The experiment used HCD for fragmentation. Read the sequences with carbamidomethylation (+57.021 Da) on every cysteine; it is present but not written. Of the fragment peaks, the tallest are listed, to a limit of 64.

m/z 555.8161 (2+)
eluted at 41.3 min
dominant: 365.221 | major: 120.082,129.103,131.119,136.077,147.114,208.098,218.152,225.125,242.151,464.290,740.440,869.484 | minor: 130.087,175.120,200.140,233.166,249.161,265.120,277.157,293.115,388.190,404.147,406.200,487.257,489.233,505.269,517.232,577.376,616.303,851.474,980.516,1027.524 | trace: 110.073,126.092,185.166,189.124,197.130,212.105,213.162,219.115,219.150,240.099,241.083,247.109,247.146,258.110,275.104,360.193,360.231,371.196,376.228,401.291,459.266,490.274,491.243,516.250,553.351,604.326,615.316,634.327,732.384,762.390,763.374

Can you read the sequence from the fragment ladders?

Neutral precursor mass: 1109.618 Da, from m/z 555.8161 at charge 2+.

y ladder from the C-terminus, baseline water + proton = 19.018:
y1 147.114: +128.096 = K
y2 218.152: +71.038 = A
y3 365.221: +147.069 = F
y4 464.290: +99.069 = V
y5 577.376: +113.086 = L/I
y6 740.440: +163.064 = Y
y7 869.484: +129.044 = E
Gap between the last y ion and the whole peptide (MH+): 241.14 = possibly L/I + Q

From the N-terminus, the b series, with one proton (1.007) as its origin:
b2 242.151: +241.144 = possibly L/I + Q
b3 371.196: +129.045 = E

Reading, N- to C-terminus: [241.144]EYLVFAK (unresolved stretches are given as masses). Mass does not tell L from I, so L stands for either.

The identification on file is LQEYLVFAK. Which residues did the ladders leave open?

LQ weighs 241.143, for the gap of 241.144.
Peptide mass: 1109.612 Da (calculated).

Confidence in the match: 99%
Annotation: 365.22 y3 | 869.48 y7 | 242.15 b2 | 225.13 b2-NH3 | 464.29 y4 | 740.44 y6 | 120.08 Imm-F | 129.10 y1-H2O | 147.11 y1 | 136.08 Imm-Y | 218.15 y2 | 406.20 int. EYL | 517.23 b4-NH3 | 980.52 y8-NH3 | 388.19 int. EYL-H2O | 293.12 int. EY | 130.09 y1-NH3 | 577.38 y5 | 277.16 int. YL | 851.47 y7-H2O | 249.16 int. YL-CO | 505.27 int. EYLV | 200.14 y2-H2O | 265.12 int. EY-CO | 371.20 b3 | 240.10 int. QE-H2O | 258.11 int. QE | 376.23 int. YLV | 213.16 int. LV | 490.27 y8-H2O^2+ | 219.15 int. VF-CO | 247.15 int. VF | 275.10 int. EY-H2O | 185.17 int. LV-CO | 219.12 int. FA | 516.25 b4-H2O | 360.23 int. LVF